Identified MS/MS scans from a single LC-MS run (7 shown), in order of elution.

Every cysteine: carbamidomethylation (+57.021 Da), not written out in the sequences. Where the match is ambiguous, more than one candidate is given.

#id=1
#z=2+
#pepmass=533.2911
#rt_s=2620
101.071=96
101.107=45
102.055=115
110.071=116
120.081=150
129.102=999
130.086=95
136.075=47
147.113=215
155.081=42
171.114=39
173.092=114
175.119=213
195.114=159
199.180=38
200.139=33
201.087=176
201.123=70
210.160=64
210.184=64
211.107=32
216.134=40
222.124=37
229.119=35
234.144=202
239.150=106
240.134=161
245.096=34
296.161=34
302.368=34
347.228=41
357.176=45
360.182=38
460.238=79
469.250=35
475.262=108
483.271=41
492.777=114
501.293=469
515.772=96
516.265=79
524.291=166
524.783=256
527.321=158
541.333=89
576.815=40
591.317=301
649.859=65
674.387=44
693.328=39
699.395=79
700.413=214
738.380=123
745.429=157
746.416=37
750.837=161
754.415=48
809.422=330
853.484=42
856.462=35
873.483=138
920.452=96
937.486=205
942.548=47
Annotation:
- 101.071: imm Q
- 101.107: a(1)+
- 120.081: imm F
- 129.102: y(1)-H2O+
- 130.086: y(1)-NH3+
- 147.113: y(1)+
- 216.134: y(2)-H2O+
- 234.144: y(2)+
- 239.150: b(2)-H2O+
- 240.134: b(2)-NH3+
- 296.161: y(5)++
- 347.228: y(3)+
- 360.182: b(6)++
- 460.238: b(8)++
- 469.250: y(8)++
- 475.262: b(4)+
- 501.293: p-CH4SO++
- 524.291: p-H2O++
- 524.783: p-NH3++
- 527.321: y(5)-CH4SO+
- 591.317: y(5)+
- 674.387: y(6)-CH4SO+
- 738.380: y(6)+
- 809.422: y(7)+
- 873.483: y(8)-CH4SO+
- 920.452: y(8)-NH3+
- 937.486: y(8)+
Interpretation: KQAFPM(ox)ISK
Confidence: confident, 99%
Intensity explained: 62%

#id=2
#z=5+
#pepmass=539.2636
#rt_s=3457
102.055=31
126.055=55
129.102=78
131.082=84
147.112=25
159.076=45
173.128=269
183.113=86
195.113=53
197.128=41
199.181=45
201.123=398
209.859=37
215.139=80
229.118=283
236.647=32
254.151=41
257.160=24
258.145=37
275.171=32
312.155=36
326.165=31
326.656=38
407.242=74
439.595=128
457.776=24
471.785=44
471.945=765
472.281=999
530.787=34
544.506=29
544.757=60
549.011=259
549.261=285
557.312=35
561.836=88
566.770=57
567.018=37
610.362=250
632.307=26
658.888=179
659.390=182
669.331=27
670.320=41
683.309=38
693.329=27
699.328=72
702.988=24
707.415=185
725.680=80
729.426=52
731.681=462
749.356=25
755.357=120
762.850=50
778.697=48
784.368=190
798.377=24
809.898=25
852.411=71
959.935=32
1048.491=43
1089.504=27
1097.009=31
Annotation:
- 102.055: imm E
- 129.102: y(1)-H2O+
- 147.112: y(1)+
- 201.123: a(2)+
- 229.118: b(2)+
- 257.160: y(2)-H2O+
- 258.145: y(2)-NH3+
- 275.171: y(2)+
- 326.165: y(5)-H2O++
- 326.656: y(5)-NH3++
- 632.307: y(15)+++
- 669.331: y(5)+
- 670.320: y(16)+++
- 699.328: y(17)+++
- 731.681: y(18)+++
- 755.357: y(19)+++
- 784.368: y(6)+
- 809.898: y(13)++
- 1048.491: y(17)++
- 1089.504: y(9)+
- 1097.009: y(18)++
Interpretation: VEISAPSNFEHRVHTGFDQHEQK
Confidence: confident, 99%
Intensity explained: 29%

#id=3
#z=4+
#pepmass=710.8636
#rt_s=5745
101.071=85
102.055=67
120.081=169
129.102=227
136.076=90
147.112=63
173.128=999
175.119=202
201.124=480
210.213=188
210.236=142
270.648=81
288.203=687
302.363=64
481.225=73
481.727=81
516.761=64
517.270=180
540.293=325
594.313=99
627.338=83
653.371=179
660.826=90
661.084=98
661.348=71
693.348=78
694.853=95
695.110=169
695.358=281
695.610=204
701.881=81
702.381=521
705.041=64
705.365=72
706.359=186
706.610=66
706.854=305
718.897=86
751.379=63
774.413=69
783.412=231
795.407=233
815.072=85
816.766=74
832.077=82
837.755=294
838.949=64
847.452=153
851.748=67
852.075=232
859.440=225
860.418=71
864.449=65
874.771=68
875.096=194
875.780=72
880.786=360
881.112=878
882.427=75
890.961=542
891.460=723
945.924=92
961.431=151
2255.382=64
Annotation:
- 101.071: imm Q
- 102.055: imm E
- 173.128: a(2)+
- 175.119: y(1)+
- 201.124: b(2)+
- 270.648: y(4)++
- 288.203: y(2)+
- 481.225: b(8)++
- 481.727: b(8)++ M+1
- 540.293: y(4)+
- 594.313: y(15)+++
- 627.338: y(16)+++
- 653.371: y(5)+
- 706.359: p-H2O++++
- 706.610: p-NH3++++
- 718.897: y(12)++
- 774.413: y(13)-H2O++
- 783.412: y(13)++
- 837.755: y(21)+++
- 838.949: y(14)-NH3++
- 847.452: y(14)++
- 851.748: b(22)+++
- 880.786: y(22)+++
- 890.961: y(15)++
- 891.460: y(15)++ M+1
- 961.431: b(8)+
Interpretation: SLEQARM(ox)EVSQEDDKALQLLHDIR
Confidence: fairly confident, 90%
Intensity explained: 52%

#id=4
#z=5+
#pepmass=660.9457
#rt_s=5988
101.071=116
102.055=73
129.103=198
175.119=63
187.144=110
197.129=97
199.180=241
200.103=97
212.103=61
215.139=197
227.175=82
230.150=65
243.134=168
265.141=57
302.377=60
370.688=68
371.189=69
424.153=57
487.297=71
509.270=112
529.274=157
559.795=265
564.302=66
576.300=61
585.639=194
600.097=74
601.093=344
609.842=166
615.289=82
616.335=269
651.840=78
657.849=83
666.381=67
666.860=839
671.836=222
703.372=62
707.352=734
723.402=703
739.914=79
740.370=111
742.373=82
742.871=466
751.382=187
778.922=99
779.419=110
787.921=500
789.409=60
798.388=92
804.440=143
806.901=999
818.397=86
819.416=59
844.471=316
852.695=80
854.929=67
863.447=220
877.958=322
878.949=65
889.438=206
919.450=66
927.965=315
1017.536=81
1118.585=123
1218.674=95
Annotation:
- 101.071: imm Q
- 102.055: imm E
- 175.119: y(1)+
- 187.144: IT-CO internal
- 197.129: IT-H2O internal
- 200.103: AQ internal
- 215.139: IT internal
- 230.150: TK internal
- 243.134: EL internal
- 487.297: y(4)+
- 509.270: y(9)++
- 559.795: y(10)++
- 615.289: b(10)++
- 616.335: y(5)+
- 657.849: y(12)-H2O++
- 666.860: y(12)++
- 671.836: b(11)++
- 703.372: y(6)+
- 707.352: b(12)++
- 723.402: y(13)++
- 742.373: b(6)+
- 742.871: b(13)++
- 778.922: y(14)-H2O++
- 779.419: y(14)-NH3++
- 787.921: y(14)++
- 798.388: b(14)-NH3++
- 804.440: b(21)+++
- 806.901: b(14)++
- 818.397: y(7)+
- 844.471: y(15)++
- 854.929: b(15)-NH3++
- 863.447: b(15)++
- 889.438: y(8)+
- 919.450: b(16)-NH3++
- 927.965: b(16)++
- 1017.536: y(9)+
- 1118.585: y(10)+
Interpretation: KQELQDERDSLAAQLEITLTKADSEQLAR selected as M+1
Confidence: fairly confident, 90%
Intensity explained: 73%

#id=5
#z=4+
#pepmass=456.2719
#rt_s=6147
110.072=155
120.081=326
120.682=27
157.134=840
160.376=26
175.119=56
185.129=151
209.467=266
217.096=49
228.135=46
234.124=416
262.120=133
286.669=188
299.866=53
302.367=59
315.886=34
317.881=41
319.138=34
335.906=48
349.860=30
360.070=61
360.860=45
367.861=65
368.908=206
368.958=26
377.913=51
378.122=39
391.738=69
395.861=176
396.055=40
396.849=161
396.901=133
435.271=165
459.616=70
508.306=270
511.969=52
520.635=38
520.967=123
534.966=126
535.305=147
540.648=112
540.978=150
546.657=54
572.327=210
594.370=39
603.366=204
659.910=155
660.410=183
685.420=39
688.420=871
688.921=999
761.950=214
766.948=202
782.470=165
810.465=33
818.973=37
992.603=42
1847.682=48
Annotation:
- 110.072: imm H
- 120.081: imm F
- 157.134: a(2)+
- 175.119: y(1)+
- 185.129: b(2)+
- 228.135: LN internal
- 234.124: NF-CO internal
- 262.120: NF internal
- 286.669: y(4)++
- 319.138: NFG internal
- 391.738: y(6)++
- 435.271: y(3)+
- 508.306: y(13)+++
- 511.969: b(14)+++
- 572.327: y(4)+
- 603.366: y(10)++
- 659.910: y(11)++
- 660.410: y(11)++ M+1
- 685.420: y(5)+
- 688.420: y(12)++
- 688.921: y(12)++ M+1
- 761.950: y(13)++
- 782.470: y(6)+
- 810.465: y(14)-NH3++
- 818.973: y(14)++
- 992.603: y(8)+
Interpretation: ALNFGLGRPLPLHFLR selected as M+1
Confidence: fairly confident, 90%
Intensity explained: 69%

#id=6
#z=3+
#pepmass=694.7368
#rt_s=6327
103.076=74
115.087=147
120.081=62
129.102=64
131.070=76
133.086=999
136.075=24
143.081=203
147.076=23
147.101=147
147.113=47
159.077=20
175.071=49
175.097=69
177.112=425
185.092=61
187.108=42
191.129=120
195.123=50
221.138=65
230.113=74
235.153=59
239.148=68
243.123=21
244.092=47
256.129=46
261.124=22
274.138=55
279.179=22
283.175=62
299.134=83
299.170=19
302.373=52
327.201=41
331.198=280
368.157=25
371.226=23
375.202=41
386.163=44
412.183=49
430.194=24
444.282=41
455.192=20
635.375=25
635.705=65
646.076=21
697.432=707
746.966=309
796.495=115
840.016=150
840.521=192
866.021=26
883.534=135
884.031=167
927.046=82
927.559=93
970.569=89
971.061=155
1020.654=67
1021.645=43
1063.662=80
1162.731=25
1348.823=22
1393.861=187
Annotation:
- 115.087: a(2)+
- 129.102: y(1)-H2O+
- 136.075: imm Y
- 143.081: b(2)+
- 147.076: SS-CO internal
- 147.113: y(1)+
- 159.077: AS internal
- 175.071: SS internal
- 185.092: PS internal
- 187.108: SV internal
- 230.113: b(3)+
- 256.129: SSV-H2O internal
- 261.124: PY internal
- 274.138: SSV internal
- 299.134: b(4)-H2O+
- 331.198: y(3)+
- 386.163: b(5)-H2O+
- 444.282: y(4)+
- 697.432: y(12)++
- 746.966: y(13)++
- 796.495: y(14)++
- 840.016: y(15)++
- 840.521: y(15)++ M+1
- 883.534: y(16)++
- 884.031: y(16)++ M+1
- 927.046: y(17)++
- 970.569: y(18)++
- 1020.654: y(9)+
- 1393.861: y(12)+
Interpretation: AASSSSVVPYLPRLPILPSK
Confidence: confident, 99%
Intensity explained: 52%

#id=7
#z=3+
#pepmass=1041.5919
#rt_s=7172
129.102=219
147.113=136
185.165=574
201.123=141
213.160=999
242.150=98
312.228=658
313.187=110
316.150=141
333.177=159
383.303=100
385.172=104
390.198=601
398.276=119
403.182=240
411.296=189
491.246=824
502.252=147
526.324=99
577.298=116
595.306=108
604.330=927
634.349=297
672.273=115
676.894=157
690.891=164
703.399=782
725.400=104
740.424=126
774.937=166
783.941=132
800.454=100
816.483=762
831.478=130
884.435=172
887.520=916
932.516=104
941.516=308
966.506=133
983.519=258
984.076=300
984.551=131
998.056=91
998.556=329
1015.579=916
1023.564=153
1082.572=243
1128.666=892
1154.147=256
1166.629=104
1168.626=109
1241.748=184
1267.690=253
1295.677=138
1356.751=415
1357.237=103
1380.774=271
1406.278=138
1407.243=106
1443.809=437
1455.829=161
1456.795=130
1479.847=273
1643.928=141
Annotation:
- 129.102: y(1)-H2O+
- 147.113: y(1)+
- 185.165: a(2)+
- 201.123: SL internal
- 213.160: b(2)+
- 242.150: LQ internal
- 312.228: b(3)+
- 313.187: LQA internal
- 316.150: y(3)-NH3+
- 333.177: y(3)+
- 383.303: a(4)+
- 390.198: y(4)+
- 398.276: VKGI internal
- 403.182: SLSD internal
- 411.296: b(4)+
- 491.246: y(5)+
- 526.324: b(5)+
- 604.330: y(6)+
- 634.349: b(12)++
- 690.891: b(13)++
- 703.399: y(7)+
- 740.424: b(14)++
- 774.937: b(15)-H2O++
- 783.941: b(15)++
- 816.483: y(8)+
- 831.478: b(16)-H2O++
- 884.435: b(8)+
- 887.520: y(9)+
- 932.516: b(18)-H2O++
- 941.516: b(18)++
- 998.056: b(19)++
- 998.556: y(10)-NH3+
- 1015.579: y(10)+
- 1082.572: b(10)+
- 1128.666: y(11)+
- 1154.147: b(22)++
- 1241.748: y(12)+
- 1267.690: b(12)+
- 1380.774: b(13)+
- 1406.278: y(27)++
- 1443.809: y(14)+
- 1479.847: b(14)+
- 1643.928: y(16)+
Interpretation: LVVVDENDVVKGIVSLSDILQALVLTGGEK
Confidence: confident, 99%
Intensity explained: 82%

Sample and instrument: The biological material was derived from Homo sapiens. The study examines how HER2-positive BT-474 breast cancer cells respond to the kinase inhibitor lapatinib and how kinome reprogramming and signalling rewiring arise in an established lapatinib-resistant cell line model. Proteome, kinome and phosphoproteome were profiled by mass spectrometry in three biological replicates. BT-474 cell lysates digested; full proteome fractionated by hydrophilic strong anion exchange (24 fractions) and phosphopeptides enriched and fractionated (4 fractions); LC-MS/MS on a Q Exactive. Proteolysis was carried out with trypsin. Fragmentation used: HCD.